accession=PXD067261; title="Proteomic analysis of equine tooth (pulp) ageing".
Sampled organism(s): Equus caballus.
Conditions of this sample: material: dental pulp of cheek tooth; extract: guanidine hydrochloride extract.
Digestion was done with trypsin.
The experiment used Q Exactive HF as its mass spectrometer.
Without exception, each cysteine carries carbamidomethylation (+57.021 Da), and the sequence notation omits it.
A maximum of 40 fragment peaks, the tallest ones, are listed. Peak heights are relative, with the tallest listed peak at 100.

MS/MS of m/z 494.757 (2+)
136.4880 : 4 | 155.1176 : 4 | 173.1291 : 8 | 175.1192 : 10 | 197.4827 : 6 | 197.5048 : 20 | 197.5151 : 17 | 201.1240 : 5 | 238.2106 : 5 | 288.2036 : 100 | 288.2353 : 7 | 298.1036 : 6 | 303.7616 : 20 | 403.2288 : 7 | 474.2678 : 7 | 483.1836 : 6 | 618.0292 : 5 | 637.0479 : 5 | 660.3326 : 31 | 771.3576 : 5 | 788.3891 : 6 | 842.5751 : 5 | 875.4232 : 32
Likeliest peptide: ISQGEADIR
Estimated probability: 99%
Alternative assignments: none
Modified residues: none; Calculated mass: 987.4985 Da; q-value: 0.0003; Order taken from the database: G4-E5
Fragment matches: 173.1291 a2, 175.1192 y1, 201.1240 b2, 288.2036 y2, 403.2288 y3, 474.2678 y4, 660.3326 y6, 771.3576 y7-NH3, 788.3891 y7, 875.4232 y8